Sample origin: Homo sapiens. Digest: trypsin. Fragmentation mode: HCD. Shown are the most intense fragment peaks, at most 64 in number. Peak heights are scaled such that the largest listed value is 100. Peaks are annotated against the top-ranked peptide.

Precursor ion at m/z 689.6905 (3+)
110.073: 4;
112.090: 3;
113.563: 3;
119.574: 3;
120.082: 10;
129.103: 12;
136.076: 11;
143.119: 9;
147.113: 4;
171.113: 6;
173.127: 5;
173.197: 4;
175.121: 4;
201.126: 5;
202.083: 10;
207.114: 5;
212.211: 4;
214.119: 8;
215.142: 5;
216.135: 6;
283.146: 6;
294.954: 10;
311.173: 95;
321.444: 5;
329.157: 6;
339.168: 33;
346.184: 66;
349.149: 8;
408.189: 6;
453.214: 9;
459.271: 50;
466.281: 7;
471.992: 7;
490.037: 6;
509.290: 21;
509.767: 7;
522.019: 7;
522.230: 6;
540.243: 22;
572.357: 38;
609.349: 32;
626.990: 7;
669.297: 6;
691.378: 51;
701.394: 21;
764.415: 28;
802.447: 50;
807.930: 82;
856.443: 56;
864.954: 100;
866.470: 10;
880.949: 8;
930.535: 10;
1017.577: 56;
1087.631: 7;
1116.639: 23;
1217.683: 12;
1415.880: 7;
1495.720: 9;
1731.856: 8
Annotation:
  175.12 y1
  346.18 y4
  459.27 y5
  572.36 y6
  701.39 y7
  802.45 y8
  930.54 y9
  1017.58 y10
  509.29 y10²⁺
  1116.64 y11
  1217.68 y12
  609.35 y12²⁺
  764.42 y14²⁺
  807.93 y15²⁺
  864.95 y16²⁺
  339.17 b4
  453.21 b5
  540.24 b6
  1495.72 b14
  329.16 y4-NH3
  856.44 y16-NH3²⁺
  522.23 b6-H2O
  669.30 b7-H2O
  880.95 b17-H2O²⁺
  311.17 a4
  143.12 internal AV-CO
  171.11 internal AV
  201.13 internal TV
  202.08 internal NS
  214.12 internal VN
  216.14 internal SK
  120.08 imm(F)
  136.08 imm(Y)
What it could be: {"[Gln->pyro-Glu]-QGAVNSFYTVSKTEILGGGR": 0.99}
Elemental formula: C91H143N25O30; Error: +3.1 ppm; Matched intensity: 81%; Measured neutral mass: 2066.050 Da; Stretches of unproven order: Q1-V4, F7-Y8